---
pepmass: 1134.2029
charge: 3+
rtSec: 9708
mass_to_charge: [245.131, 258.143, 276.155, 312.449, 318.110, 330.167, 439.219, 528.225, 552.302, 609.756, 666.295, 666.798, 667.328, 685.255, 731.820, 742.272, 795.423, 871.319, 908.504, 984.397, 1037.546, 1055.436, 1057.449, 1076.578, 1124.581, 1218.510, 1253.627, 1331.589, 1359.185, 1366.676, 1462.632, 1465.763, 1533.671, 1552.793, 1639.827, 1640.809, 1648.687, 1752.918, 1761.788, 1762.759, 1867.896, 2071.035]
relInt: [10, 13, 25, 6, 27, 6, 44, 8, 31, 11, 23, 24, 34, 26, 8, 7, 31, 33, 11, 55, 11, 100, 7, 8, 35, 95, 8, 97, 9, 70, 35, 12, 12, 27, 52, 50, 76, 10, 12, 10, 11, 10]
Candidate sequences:
1. (pyro)-QFSDSHGEIAYLMADISSVNQSEIKDIYEK (confidence 99%)
Mods: cyclisation to pyroglutamate on the N-terminus
Monoisotopic mass: 3399.5817 Da
Precursor error: +1.5 ppm
Bond coverage: 22 of 29
Protein match: D-3-phosphoglycerate dehydrogenase 2 (SER33, P40510)
Species: Saccharomyces cerevisiae
Order not shown by the fragments: Q1-H6, N20-Q21, E29-K30
Fragment annotation: internal LM = 245.131; y2-H2O+ = 258.143; y2+ = 276.155; internal MAD = 318.110; internal SEI = 330.167; y3+ = 439.219; b10++ = 528.225; y4+ = 552.302; b11++ = 609.756; b12++ = 666.295; b12++ isotope = 666.798; y5+ = 667.328; b6+ = 685.255; b13++ = 731.820; b7+ = 742.272; y6+ = 795.423; b8+ = 871.319; y7+ = 908.504; b9+ = 984.397; y8+ = 1037.546; b10+ = 1055.436; y9+ = 1124.581; b11+ = 1218.510; b12+ = 1331.589; y11+ = 1366.676; b13+ = 1462.632; y12+ = 1465.763; b14+ = 1533.671; y13+ = 1552.793; y14+ = 1639.827; b15+ = 1648.687; y15+ = 1752.918; b16+ = 1761.788; y16+ = 1867.896

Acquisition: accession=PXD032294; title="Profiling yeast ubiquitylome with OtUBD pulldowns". Derived from Saccharomyces cerevisiae. Proteins were cut into peptides with trypsin. The mass spectrometer used for acquisition was Q Exactive.